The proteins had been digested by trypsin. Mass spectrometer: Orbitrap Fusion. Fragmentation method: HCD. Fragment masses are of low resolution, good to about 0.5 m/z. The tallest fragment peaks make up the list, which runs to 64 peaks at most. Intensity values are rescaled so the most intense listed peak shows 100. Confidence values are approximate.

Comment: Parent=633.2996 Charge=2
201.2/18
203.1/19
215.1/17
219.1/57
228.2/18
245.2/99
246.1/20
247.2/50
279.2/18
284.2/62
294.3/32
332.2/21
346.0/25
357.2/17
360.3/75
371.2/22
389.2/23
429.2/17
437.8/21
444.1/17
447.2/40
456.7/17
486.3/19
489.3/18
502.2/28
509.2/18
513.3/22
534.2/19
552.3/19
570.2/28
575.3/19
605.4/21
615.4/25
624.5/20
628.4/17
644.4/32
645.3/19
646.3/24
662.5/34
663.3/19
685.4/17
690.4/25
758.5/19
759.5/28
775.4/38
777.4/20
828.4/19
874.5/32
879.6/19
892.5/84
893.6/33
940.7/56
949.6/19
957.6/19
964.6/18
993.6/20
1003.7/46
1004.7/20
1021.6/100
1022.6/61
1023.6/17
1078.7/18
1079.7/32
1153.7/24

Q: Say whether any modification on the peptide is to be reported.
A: Yes. Mods: oxidation on M1.

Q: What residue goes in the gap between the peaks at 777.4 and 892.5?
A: Gap 115.1: aspartate (D), residue mass 115.0.

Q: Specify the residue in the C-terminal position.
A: Leucine or isoleucine, i.e. L/I.

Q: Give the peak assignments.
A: y2 = 245.2, y4 = 489.3, b2 = 247.2, b3 = 360.3, b4 = 447.2, b7 = 690.4, b8 = 777.4, b9 = 892.5, b10 = 1021.6, b4-H2O = 429.2, b5-H2O = 486.3, b8-H2O = 759.5, b9-H2O = 874.5, a2 = 219.1, a3 = 332.2, b6-H2O or y6-H2O = 615.4, prec-H2O²⁺ = 624.5, b9 13C = 893.6, b10 13C = 1022.6

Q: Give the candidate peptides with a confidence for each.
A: M(ox)VLSGEGSDEIL 99%

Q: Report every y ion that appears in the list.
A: y2 and y4.

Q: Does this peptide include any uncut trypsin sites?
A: No site was missed.

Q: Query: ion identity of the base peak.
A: It is b10 at m/z 1021.6: the first 10 residues (MVLSGEGSDE), charge 1+.

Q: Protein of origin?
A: Asparagine synthetase [glutamine-hydrolyzing] 2 (ASN2, Q9LV77), residues 338 to 349; number of other genes with the same peptide: 1.